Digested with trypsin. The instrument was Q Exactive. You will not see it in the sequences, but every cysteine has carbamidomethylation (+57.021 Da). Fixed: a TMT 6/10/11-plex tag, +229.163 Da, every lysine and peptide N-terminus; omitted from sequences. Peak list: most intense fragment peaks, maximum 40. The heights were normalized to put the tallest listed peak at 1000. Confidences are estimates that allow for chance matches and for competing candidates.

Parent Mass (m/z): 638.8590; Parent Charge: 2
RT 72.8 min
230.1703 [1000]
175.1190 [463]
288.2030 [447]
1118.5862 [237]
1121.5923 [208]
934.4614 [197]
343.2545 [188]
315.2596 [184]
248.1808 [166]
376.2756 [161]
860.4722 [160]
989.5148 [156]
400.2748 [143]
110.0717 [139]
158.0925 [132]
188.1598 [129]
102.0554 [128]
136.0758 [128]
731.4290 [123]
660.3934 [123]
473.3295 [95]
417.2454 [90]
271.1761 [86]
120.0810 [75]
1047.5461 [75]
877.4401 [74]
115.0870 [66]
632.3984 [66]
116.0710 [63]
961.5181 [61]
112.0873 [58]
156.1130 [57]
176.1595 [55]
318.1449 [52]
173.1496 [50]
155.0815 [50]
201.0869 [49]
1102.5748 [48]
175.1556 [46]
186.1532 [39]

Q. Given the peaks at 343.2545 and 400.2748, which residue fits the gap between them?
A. With a residue mass of 57.0215, glycine (G) matches the gap of 57.0203.

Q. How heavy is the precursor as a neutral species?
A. In daltons, 1275.703, from (m/z − 1.00728) × 2.

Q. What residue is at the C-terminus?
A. It is arginine (R).

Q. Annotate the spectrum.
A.
175.1190 y1 +R
288.2030 y2 +L
417.2454 y3 +E
877.4401 y7
934.4614 y8 +G
343.2545 b1 +L
400.2748 b2 +G
660.3934 b4 +PY
731.4290 b5 +A
860.4722 b6 +E
989.5148 b7 +E
158.0925 y1-NH3
271.1761 y2-NH3
315.2596 a1
632.3984 a4
961.5181 a7
155.0815 int GP
201.0869 int AE
318.1449 int GPY
102.0554 immonium E
112.0873 immonium R-NH3
136.0758 immonium Y
230.1703 intact tag

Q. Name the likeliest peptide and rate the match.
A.
* LGPYAEELR [very strong]

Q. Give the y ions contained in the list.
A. y1, y2, y3, y7 and y8.

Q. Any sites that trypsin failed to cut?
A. No missed cleavages.